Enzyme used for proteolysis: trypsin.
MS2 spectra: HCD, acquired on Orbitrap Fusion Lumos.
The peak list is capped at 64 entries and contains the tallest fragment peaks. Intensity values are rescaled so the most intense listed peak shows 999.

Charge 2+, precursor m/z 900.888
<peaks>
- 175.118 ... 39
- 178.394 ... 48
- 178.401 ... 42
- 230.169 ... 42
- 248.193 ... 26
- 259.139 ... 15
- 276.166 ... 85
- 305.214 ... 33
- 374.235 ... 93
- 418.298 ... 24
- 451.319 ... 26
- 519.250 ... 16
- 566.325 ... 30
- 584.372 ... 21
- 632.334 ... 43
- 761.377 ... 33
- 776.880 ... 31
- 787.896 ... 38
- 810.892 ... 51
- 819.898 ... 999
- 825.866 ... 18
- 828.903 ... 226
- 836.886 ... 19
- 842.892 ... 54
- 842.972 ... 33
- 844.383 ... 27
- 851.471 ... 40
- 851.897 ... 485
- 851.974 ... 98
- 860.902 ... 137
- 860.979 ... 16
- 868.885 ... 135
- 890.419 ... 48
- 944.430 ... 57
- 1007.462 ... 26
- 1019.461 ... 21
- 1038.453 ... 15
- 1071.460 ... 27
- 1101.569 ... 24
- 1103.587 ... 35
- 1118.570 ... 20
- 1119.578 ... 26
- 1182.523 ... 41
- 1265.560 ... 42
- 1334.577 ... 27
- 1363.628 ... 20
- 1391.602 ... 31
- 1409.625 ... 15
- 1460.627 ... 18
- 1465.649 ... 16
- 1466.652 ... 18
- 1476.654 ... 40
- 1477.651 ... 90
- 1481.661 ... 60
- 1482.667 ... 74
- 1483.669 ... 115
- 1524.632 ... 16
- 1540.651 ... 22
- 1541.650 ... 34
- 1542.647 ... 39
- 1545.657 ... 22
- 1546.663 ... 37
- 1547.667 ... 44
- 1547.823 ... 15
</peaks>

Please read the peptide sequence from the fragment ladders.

Precursor record: m/z 900.888 | charge 2+ | neutral mass 1799.761 Da.

In the y series, reading runs from the C-terminus and begins at water plus a proton (19.018):
y1 175.118: +156.100 = R
y2 276.166: +101.048 = T
y4 519.250: +243.084 = possibly D + Q, or E + N, or G + W
y5 632.334: +113.084 = L/I
y6 761.377: +129.043 = E
y7 890.419: +129.042 = E
y8 1019.461: +129.042 = E
y9 1182.523: +163.062 = Y
MH+ - last y ion: 618.25 = an unassigned stretch

What the steps support is [618.25]YEEEL[243.084]TR; they leave the rest open. I and L are not distinguished.

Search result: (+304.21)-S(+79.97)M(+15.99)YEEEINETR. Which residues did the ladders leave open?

(+304.21)-S(+79.97)M(+15.99) accounts for the 618.25 gap (calc. 618.241).
NE accounts for the 243.084 gap (calc. 243.086).
Total: 1799.761 Da calculated, 1799.761 Da from the precursor.

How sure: confident, 99%
Fragment annotation: 175.118 [y1] | 276.166 [y2] | 519.250 [y4] | 632.334 [y5] | 761.377 [y6] | 890.419 [y7] | 1019.461 [y8] | 1182.523 [y9] | 259.139 [y2-NH3] | 1265.560 [y10-CH4SO] | 1071.460 [b6-H3PO4] | 851.897 [parent-H3PO4++] | 868.885 [parent-CH4SO++] | 305.214 [tag ion]